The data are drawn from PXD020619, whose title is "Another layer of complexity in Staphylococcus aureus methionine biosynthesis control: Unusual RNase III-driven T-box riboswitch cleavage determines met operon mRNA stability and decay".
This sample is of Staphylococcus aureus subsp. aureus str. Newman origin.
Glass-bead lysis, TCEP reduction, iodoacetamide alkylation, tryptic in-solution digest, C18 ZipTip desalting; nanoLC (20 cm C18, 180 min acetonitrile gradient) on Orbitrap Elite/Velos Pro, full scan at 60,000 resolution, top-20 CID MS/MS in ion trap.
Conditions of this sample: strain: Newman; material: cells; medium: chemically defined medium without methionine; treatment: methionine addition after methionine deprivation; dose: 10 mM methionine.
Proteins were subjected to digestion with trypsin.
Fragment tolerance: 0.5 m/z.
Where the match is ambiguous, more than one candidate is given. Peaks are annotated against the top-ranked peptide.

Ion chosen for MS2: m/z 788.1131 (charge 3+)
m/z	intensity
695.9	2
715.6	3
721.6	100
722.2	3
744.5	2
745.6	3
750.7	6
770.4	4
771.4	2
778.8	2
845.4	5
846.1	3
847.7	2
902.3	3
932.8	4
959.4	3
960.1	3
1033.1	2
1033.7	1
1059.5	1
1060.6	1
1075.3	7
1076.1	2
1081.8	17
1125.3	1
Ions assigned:
y13²⁺: 745.6
y16²⁺ +ILS: 902.3
y18²⁺ +FD: 1033.1
y19²⁺ +P: 1081.8
y19³⁺: 721.6
Candidate: ISPFDILSVVSALEIILTEHR[Label:13C(6)15N(4)], probability 0.90
Elemental formula: C102[13C]6H178N22[15N]4O32; Theoretical neutral mass: 2361.3183 Da; Error: -0.4 ppm; Share of listed intensity explained: 69%; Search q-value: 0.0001; Source protein: Aminotransferase, class V (NWMN_1616, A0A0H3K8Z8); Species: Staphylococcus aureus; Precursor neutral mass: 2361.317 Da; Order not fixed by the main ion series: I1-S2, F4-D5, I6-S8, V9-R21